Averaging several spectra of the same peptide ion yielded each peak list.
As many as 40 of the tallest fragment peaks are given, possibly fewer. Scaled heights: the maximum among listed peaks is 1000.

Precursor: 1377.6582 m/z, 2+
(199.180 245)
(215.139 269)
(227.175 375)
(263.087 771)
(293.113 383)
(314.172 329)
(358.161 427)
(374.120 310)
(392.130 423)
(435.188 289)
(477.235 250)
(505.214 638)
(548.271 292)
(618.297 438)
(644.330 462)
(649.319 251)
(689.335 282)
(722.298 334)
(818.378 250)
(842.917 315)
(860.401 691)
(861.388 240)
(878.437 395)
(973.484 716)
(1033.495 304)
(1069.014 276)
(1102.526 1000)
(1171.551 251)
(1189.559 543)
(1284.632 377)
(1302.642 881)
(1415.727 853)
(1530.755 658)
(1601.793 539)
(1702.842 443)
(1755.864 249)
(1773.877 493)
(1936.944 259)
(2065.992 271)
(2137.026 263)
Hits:
  IKASDESELESLLDATAYEALLEDE | firm, 99%
Bonds covered: 17 of 24
Organism: Escherichia coli
Peak labels: y2 (263.09); y3 (392.13); y4 (505.21); y5 (618.30); y6 (689.34); y7 (818.38); b6 (644.33); b8 (860.40); b9 (973.48); b10 (1102.53); b11 (1189.56); b12 (1302.64); b13 (1415.73); b14 (1530.76); b15 (1601.79); b16 (1702.84); b17 (1773.88); b18 (1936.94); b19 (2065.99); b19++ (1033.50); b20 (2137.03); b20++ (1069.01); y3-H2O (374.12); b11-H2O (1171.55); b12-H2O (1284.63); b16-H2O++ (842.92); b17-H2O (1755.86); b17-H2O++ (878.44); LL-CO internal (199.18); LL internal (227.18); YE internal (293.11); EAL internal (314.17); LED internal (358.16); AYEA internal (435.19); YEAL internal (477.24)

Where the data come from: organism=Escherichia coli. The peptide ions were fragmented by HCD.